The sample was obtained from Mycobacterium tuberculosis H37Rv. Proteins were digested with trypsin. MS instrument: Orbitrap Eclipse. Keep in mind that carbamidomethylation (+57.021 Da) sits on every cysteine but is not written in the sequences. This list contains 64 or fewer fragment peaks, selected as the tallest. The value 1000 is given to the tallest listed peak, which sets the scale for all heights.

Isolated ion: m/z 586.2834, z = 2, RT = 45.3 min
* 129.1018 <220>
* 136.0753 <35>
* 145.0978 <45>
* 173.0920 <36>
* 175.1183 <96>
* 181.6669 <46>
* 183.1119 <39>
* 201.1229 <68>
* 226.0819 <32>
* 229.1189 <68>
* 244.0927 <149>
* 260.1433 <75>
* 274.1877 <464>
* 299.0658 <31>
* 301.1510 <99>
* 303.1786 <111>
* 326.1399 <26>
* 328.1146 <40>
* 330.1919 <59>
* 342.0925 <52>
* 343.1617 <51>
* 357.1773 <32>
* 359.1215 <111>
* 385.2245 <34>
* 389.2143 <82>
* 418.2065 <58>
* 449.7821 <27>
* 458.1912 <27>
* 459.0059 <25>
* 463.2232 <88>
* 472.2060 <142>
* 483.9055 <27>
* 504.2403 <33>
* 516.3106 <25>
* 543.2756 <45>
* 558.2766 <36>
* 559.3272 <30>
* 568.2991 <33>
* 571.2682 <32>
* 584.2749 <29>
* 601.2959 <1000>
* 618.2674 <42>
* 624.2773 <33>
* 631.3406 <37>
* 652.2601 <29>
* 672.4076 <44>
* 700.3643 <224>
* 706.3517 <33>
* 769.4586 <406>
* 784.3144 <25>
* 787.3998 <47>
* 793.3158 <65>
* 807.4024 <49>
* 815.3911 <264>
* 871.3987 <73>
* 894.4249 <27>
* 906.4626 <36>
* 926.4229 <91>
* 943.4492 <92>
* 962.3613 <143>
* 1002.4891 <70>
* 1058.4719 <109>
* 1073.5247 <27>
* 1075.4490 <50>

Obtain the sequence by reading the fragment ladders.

The precursor at m/z 586.2834, charge 2+, has a neutral mass of 1170.552 Da.

Here is the y series, read from the C-terminus and starting from water plus a proton (19.018):
y1 175.1183: +156.1005 = R
y2 274.1877: +99.0694 = V
y3 389.2143: +115.0266 = D
y4 504.2403: +115.0260 = D
y5 601.2959: +97.0556 = P
y6 700.3643: +99.0684 = V
y7 815.3911: +115.0268 = D
y8 943.4492: +128.0581 = Q
y9 1058.4719: +115.0227 = D
Delta (MH+ - last y): 113.09 = L/I

b-ion ladder, read starting at the N-terminus, from a single proton (1.007):
b2 229.1189: +228.1116 = tentatively D + L/I, or E + V, or M + P, order unknown
b3 357.1773: +128.0584 = Q
b4 472.2060: +115.0287 = D
b5 571.2682: +99.0622 = V

Match: LDQDVPDDVR, calculated mass 1170.552 Da. The mass differences alone cannot distinguish L from I.

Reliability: 99%
Peaks accounted for:
* 601.2959 = y5
* 274.1877 = y2
* 815.3911 = y7
* 700.3643 = y6
* 244.0927 = internal-DQ
* 472.2060 = b4
* 359.1215 = internal-DQD
* 1058.4719 = y9
* 301.1510 = y5++
* 175.1183 = y1
* 943.4492 = y8
* 926.4229 = y8-NH3
* 463.2232 = y8-H2O++
* 389.2143 = y3
* 229.1189 = b2
* 201.1229 = a2
* 343.1617 = internal-QDV
* 543.2756 = a5
* 328.1146 = internal-PDD
* 504.2403 = y4
* 357.1773 = b3
* 571.2682 = b5
* 584.2749 = y5-NH3
* 458.1912 = internal-DQDV
Probable co-eluting peptide: VAADNADIEVR (2+), giving y4 516.3106, y5 631.3406, y9 1002.4891, y10 1073.5247